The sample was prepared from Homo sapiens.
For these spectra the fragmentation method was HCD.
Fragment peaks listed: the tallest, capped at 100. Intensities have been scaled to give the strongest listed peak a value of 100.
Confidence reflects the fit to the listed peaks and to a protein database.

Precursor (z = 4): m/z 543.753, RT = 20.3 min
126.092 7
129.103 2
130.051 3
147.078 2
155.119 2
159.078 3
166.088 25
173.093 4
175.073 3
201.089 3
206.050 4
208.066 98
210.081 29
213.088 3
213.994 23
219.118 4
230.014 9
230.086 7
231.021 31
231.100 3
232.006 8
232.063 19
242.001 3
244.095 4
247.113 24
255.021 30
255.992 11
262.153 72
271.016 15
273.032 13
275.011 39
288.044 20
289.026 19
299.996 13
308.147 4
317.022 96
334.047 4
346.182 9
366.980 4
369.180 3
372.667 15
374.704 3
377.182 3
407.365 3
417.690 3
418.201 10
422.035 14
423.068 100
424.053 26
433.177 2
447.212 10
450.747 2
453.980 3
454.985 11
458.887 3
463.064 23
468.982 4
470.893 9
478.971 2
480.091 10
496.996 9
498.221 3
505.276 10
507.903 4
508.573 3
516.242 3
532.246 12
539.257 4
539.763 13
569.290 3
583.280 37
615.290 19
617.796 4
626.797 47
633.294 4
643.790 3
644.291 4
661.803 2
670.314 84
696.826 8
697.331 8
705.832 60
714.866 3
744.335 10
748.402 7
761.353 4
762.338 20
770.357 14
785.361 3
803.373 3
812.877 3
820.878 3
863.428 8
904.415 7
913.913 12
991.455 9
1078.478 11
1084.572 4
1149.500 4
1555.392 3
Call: VM[Oxidation]VGETEASSSSQDKDKDSR
Confidence: 99%
Other candidates: nothing close
Monoisotopic mass: 2170.9648 Da; Source protein: Serine/threonine-protein phosphatase 4 regulatory subunit 2 (PPP4R2, Q9NY27); Residues: 271-290
Peak identities: y2 +SR 262.153; y3 +D 377.182; y4 +K 505.276; y6 +KD 748.402; y6++ 374.704; y7 +D 863.428; y9++ +SQ 539.763; y10++ +S 583.280; y11++ +S 626.797; y11+++ 418.201; y12++ +S 670.314; y12+++ 447.212; y13++ +A 705.832; y13+++ 470.893; y14++ +E 770.357; y15++ +T 820.878; y17++ +GE 913.913; b2 +VM[Oxidation] 247.113; b3 +V 346.182; b5 +GE 532.246; b6 +T 633.294; b7 +E 762.338; y11-H2O++ 617.796; y12-NH3++ 661.803; y13-H2O++ 696.826; y14-H2O++ 761.353; b6-H2O 615.290; b7-H2O 744.335; a2 219.118; int M[Oxidation]VGE 433.177; y13-H2O++ M+1 697.331